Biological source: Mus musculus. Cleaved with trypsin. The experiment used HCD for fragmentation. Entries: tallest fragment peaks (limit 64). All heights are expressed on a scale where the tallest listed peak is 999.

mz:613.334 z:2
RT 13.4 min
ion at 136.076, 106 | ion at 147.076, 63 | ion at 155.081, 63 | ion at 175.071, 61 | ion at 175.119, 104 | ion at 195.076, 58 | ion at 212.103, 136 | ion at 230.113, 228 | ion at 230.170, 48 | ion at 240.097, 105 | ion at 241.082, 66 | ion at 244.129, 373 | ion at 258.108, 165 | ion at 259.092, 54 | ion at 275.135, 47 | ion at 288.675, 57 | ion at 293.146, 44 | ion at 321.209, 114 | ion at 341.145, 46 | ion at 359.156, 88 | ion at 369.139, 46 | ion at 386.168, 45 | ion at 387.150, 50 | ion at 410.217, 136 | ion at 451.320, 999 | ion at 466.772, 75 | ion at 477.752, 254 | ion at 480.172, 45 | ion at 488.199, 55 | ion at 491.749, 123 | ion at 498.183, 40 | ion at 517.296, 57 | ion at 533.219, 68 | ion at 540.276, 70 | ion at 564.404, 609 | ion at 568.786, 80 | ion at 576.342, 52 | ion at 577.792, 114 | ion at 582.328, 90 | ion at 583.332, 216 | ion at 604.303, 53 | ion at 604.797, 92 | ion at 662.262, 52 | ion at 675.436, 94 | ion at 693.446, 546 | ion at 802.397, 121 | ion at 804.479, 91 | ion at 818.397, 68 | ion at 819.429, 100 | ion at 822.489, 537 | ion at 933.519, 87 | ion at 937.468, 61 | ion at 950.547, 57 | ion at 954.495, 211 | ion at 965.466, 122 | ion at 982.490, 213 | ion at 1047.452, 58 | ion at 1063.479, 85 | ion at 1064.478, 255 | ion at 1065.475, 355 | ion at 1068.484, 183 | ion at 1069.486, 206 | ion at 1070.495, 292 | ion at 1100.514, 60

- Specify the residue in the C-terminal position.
  Residue: lysine (K).

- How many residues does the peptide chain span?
  Number of residues: 8.

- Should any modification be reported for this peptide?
  Yes, it has a TMTpro tag on K8.

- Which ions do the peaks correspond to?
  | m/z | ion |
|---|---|
| 451.320 | y1 |
| 564.404 | y2 |
| 693.446 | y3 |
| 822.489 | y4 |
| 950.547 | y5 |
| 175.071 | b2 |
| 533.219 | b5 |
| 662.262 | b6 |
| 675.436 | y3-H2O |
| 804.479 | y4-H2O |
| 933.519 | y5-NH3 |
| 466.772 | y5-H2O++ |
| 517.296 | y6-H2O++ |
| 258.108 | b3-H2O |
| 386.168 | b4-H2O |
| 387.150 | b4-NH3 |
| 147.076 | a2 |
| 341.145 | int. TQE-H2O |
| 359.156 | int. TQE |
| 488.199 | int. TQEE |

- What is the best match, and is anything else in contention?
  SSTQEEIK[+304.2071], 0.99